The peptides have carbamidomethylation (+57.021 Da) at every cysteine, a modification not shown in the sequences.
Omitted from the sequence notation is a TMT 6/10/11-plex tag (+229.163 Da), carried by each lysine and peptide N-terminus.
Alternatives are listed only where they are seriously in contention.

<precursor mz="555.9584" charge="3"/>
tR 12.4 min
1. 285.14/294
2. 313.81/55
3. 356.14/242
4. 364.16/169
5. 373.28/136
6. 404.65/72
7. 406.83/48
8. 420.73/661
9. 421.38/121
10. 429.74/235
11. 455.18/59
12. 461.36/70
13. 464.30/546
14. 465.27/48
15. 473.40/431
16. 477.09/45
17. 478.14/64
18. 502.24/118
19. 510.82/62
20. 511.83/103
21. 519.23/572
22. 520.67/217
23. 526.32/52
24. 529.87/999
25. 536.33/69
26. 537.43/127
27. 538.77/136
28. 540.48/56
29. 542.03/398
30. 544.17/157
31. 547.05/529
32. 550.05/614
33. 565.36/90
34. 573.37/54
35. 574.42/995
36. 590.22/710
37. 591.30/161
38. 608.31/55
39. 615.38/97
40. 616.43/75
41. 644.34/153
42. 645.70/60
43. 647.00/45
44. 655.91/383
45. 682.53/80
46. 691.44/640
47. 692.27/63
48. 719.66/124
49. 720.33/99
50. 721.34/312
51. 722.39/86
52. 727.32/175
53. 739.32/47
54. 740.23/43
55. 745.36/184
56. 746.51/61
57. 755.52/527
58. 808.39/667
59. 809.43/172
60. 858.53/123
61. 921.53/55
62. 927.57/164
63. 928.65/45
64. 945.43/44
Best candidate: no confident match

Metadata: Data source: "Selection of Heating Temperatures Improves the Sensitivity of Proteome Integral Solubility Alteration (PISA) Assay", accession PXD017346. The origin of the sample is Homo sapiens. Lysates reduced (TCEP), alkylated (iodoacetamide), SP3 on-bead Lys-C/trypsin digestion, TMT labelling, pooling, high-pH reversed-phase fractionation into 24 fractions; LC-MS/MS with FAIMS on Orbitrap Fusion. Sample details: material: cell line lysate. Cleavage enzyme: trypsin. Fragment spectra were generated by CID and measured on Orbitrap Fusion. Low-resolution MS/MS; allow 0.5 m/z on fragment masses.